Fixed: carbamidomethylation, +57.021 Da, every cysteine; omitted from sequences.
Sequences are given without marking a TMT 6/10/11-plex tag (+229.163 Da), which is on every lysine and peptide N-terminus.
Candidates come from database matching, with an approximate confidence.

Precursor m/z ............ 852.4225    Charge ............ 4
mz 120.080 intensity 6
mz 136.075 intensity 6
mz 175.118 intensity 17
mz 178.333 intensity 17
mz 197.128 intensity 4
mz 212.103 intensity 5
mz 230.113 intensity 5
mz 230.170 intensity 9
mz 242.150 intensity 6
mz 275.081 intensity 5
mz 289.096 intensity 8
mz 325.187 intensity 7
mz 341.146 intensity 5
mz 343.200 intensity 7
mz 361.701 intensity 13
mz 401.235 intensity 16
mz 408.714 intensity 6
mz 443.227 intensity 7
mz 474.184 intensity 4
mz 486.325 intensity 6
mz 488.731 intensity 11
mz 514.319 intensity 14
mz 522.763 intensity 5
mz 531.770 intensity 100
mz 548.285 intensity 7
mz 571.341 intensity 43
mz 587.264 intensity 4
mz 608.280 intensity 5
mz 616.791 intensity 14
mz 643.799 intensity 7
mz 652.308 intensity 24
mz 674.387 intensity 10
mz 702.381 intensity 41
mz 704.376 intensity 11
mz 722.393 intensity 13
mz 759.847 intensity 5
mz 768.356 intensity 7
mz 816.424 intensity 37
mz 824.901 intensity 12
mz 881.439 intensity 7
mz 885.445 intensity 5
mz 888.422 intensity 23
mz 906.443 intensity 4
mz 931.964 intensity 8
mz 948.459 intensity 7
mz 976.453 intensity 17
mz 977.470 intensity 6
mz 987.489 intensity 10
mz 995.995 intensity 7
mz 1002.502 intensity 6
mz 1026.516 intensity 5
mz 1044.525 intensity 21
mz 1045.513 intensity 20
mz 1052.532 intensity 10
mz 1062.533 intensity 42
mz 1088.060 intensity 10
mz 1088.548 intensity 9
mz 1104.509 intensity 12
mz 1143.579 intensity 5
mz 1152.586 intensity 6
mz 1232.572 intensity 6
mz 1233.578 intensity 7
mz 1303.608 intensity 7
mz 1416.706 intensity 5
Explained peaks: 175.118 [y1] | 722.393 [y5] | 361.701 [y5++] | 1062.533 [y9] | 531.770 [y9++] | 768.356 [y13++] | 824.901 [y14++] | 881.439 [y15++] | 931.964 [y16++] | 995.995 [y17++] | 1052.532 [y18++] | 1088.060 [y19++] | 401.235 [b2] | 514.319 [b3] | 571.341 [b4] | 702.381 [b5] | 816.424 [b6] | 976.453 [b7] | 1104.509 [b8] | 1232.572 [b9] | 1303.608 [b10] | 948.459 [y8-NH3] | 1044.525 [y9-H2O] | 1045.513 [y9-NH3] | 522.763 [y9-H2O++] | 759.847 [y13-NH3++] | 987.489 [y17-NH3++] | 1143.579 [y20-NH3++] | 486.325 [a3] | 674.387 [a5] | 212.103 [QT-H2O internal] | 230.113 [QT internal] | 242.150 [LQ internal] | 275.081 [NC internal] | 289.096 [CQ internal] | 325.187 [LQT-H2O internal] | 341.146 [DPGA internal] | 343.200 [LQT internal] | 474.184 [QETD internal] | 548.285 [DYRI internal] | 136.075 [Imm-Y] | 230.170 [tag ion] | 1233.578 [b9 M+1]
Peptide: GNLGMNCQQALQTLIQETDPGADYRIDR
Match confidence: 0.99
Alternative assignments: none close
Mods: only the fixed ones; Chemical formula: C139[13C]4H233N42[15N]O49S2; Theoretical neutral mass: 3405.6608 Da; Explained intensity: 77%; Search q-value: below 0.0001; Measured neutral mass: 3405.661 Da

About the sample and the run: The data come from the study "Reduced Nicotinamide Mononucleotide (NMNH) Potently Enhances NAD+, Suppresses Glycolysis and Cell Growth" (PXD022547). Species: Homo sapiens. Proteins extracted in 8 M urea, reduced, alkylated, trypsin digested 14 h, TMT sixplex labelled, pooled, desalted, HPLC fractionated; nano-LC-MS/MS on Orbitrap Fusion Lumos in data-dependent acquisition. Sample details: material: cultured cells. Protease used: trypsin. The fragmentation method was HCD, and the measurements were made on Orbitrap Fusion Lumos.